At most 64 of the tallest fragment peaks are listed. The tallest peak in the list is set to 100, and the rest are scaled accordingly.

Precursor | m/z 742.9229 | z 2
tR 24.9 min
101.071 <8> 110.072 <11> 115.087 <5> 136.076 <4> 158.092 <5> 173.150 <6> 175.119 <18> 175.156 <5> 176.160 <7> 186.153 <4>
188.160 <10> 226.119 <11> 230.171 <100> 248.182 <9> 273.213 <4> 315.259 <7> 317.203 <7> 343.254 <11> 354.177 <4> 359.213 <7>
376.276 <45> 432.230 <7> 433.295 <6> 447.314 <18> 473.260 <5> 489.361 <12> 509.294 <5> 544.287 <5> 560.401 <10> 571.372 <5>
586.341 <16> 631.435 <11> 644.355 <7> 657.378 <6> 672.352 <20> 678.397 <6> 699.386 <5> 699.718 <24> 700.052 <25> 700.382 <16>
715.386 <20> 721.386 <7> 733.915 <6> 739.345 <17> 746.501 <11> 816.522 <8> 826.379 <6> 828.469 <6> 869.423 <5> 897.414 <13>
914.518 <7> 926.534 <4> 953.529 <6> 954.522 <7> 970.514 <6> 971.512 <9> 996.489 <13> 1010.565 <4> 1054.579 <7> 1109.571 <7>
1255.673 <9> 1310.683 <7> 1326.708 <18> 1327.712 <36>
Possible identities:
1. [TMT6plex]-ENLALQNVQAR (high, 90%)
Modifications: a TMT 6/10/11-plex tag on the N-terminus; Molecular formula: C60[13C]4H110N19[15N]O20; Share of listed intensity explained: 27%; Backbone bonds with an ion: 6 of 10; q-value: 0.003; Protein: Glutamine-dependent NAD(+) synthetase (NADSYN1, Q6IA69); Position in protein: 477-487; Residues the ladder does not order: Q6-A10
Identified fragments:
m/z 101.071: imm(Q)
m/z 158.092: y1-NH3+
m/z 175.119: y1+
m/z 230.171: tag ion
m/z 359.213: b1+
m/z 473.260: b2+
m/z 586.341: b3+
m/z 657.378: b4+
m/z 715.386: y6+
m/z 733.915: prec-H2O++
m/z 828.469: y7+
Probable co-eluting peptide: [TMT6plex]-EQGQAPITPQQGQALAK[TMT6plex], charge 3, m/z 741.76; its peaks: y1+ 376.276, y2+ 447.314, y3+ 560.401, y4+ 631.435, b4+ 672.352, b7+ 953.529, b8+ 1054.579

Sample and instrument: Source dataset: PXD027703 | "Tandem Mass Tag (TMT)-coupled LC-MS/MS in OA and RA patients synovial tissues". Sample species: Homo sapiens. Sample details: run type: fraction series; material: synovial tissue; mixed groups: rheumatoid arthritis pools and osteoarthritis pools; extract: high pH reversed-phase peptide fraction. The peptides result from digestion with trypsin. The spectra come from Q Exactive, and fragmentation was by HCD.